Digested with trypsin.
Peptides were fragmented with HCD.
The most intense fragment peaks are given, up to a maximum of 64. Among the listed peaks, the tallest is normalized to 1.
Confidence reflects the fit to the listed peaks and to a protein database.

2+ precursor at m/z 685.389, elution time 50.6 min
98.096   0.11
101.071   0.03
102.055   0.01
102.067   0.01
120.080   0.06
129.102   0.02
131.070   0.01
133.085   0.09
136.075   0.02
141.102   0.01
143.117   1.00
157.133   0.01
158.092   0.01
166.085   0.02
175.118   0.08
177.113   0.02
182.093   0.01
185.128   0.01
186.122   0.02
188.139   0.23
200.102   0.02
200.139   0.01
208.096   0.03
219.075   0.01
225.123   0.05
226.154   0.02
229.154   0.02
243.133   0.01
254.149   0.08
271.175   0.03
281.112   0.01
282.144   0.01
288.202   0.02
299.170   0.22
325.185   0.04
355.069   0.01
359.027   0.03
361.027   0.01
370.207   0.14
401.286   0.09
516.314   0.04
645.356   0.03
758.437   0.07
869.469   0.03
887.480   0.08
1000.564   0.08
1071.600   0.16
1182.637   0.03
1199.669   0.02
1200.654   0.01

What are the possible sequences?
(+57.02)-IQAIELEDLLR
Estimated probability: 85%
Lower-ranked matches: another sequence or form - 15%

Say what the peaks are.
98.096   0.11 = none
101.071   0.03 = immonium Q
102.055   0.01 = immonium E
102.067   0.01 = none
120.080   0.06 = none
129.102   0.02 = none
131.070   0.01 = none
133.085   0.09 = none
136.075   0.02 = none
141.102   0.01 = none
143.117   1.00 = a1
157.133   0.01 = internal-AI-CO
158.092   0.01 = y1-NH3
166.085   0.02 = none
175.118   0.08 = y1
177.113   0.02 = none
182.093   0.01 = none
185.128   0.01 = internal-AI
186.122   0.02 = none
188.139   0.23 = none
200.102   0.02 = internal-QA
200.139   0.01 = none
208.096   0.03 = none
219.075   0.01 = none
225.123   0.05 = internal-IE-H2O
226.154   0.02 = none
229.154   0.02 = none
243.133   0.01 = internal-IE
254.149   0.08 = none
271.175   0.03 = a2
281.112   0.01 = none
282.144   0.01 = b2-NH3
288.202   0.02 = y2
299.170   0.22 = b2
325.185   0.04 = none
355.069   0.01 = none
359.027   0.03 = none
361.027   0.01 = none
370.207   0.14 = b3
401.286   0.09 = y3
516.314   0.04 = y4
645.356   0.03 = y5
758.437   0.07 = y6
869.469   0.03 = y7-H2O
887.480   0.08 = y7
1000.564   0.08 = y8
1071.600   0.16 = y9
1182.637   0.03 = y10-NH3
1199.669   0.02 = y10
1200.654   0.01 = none

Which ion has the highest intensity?
The peak at m/z 143.117 is assigned to a1, which represents the first residue (I), charge 1+, minus CO.